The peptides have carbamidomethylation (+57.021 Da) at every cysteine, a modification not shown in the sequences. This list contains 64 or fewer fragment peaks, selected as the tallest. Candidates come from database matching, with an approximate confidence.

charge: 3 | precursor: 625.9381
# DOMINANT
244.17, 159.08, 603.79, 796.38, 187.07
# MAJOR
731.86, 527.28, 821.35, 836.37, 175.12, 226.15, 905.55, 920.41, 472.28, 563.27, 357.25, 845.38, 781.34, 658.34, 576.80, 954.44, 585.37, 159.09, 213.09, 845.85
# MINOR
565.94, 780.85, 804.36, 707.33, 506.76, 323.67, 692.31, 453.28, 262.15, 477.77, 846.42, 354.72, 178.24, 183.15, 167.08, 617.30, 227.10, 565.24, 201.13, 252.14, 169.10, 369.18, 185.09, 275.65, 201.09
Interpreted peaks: 244.17 [y2 +PK] | 357.25 [y3 +L] | 472.28 [y4 +D] | 585.37 [y5 +L] | 707.33 [y11(2+)] | 780.85 [y12(2+) +M[Oxidation]] | 845.38 [y13(2+) +E] | 187.07 [b2 +DA] | 658.34 [y11-H3PO4(2+)] | 731.86 [y12-H3PO4(2+)] | 796.38 [y13-H3PO4(2+)] | 836.37 [y13-H2O(2+)] | 159.08 [a2] | 201.09 [internal-AE]
Best candidate: DAEM[Oxidation]DRNFDT[Phospho]LDLPK
Estimated confidence: secure, 99%
Mass error: +8.9 ppm
Explained intensity: 42%
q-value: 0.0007
Protein: Splicing regulator ARVCF (Arvcf, P98203)
Protein's organism: Mus musculus
Order taken from the database: D1-A2, D5-T10, P14-K15

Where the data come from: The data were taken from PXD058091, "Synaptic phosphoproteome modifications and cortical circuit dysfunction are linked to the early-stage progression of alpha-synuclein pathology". The sample is from Mus musculus. The sample: strain: C57; material: sensorimotor cortex homogenate; treatment: alpha-synuclein preformed fibrils; time: 3 months post-injection; extract: phosphopeptide enrichment (PolyMAC). Digestion of the proteins employed trypsin. Setup: Orbitrap Fusion Lumos, HCD.